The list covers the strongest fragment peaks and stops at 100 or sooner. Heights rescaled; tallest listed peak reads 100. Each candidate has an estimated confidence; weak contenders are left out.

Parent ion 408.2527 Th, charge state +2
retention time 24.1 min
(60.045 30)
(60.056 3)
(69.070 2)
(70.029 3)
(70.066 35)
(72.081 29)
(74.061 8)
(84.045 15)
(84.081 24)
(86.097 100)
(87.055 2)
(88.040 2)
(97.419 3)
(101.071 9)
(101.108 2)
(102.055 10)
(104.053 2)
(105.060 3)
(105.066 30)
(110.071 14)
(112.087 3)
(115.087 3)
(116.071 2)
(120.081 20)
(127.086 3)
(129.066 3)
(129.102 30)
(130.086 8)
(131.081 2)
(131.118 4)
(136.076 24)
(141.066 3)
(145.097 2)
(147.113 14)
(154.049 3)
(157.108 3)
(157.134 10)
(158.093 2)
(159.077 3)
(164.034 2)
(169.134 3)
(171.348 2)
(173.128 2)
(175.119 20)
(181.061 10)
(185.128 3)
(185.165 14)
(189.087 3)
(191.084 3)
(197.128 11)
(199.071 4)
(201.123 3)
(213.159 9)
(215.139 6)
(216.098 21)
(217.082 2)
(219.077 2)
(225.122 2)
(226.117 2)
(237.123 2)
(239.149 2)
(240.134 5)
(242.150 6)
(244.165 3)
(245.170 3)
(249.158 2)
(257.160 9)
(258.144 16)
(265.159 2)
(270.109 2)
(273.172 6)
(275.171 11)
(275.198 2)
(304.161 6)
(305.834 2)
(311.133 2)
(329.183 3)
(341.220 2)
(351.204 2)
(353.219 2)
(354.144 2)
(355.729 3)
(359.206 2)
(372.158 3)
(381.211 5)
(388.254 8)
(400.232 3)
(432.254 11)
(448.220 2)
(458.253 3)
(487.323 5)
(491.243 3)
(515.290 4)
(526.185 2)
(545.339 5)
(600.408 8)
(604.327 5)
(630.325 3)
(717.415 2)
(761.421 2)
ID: SQIVLQK (95%)
Modified residues: none | Molecular formula: C36H66N10O11 | Monoisotopic mass: 814.4913 Da | Mass error: -0.5 ppm | Matched intensity: 46% | Backbone bonds with an ion: 5 of 6 | Stretches of unproven order: S1-Q2
Ions assigned: 86.097 imm. L/I, 129.102 y1-H2O, 60.045 a1, 72.081 imm. V, 84.081 imm. K-NH3, 216.098 b2, 258.144 y2-NH3, 84.045 imm. Q-NH3, 147.113 y1, 275.171 y2, 257.160 y2-H2O, 101.071 imm. Q, 130.086 y1-NH3, 388.254 y3, 600.408 y5, 487.323 y4, 199.071 b2-NH3, 329.183 b3, 244.165 y4++, 341.220 internal QIV, 101.108 imm. K

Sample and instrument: The protease here was trypsin. Precursors were fragmented using HCD; instrument: Q Exactive.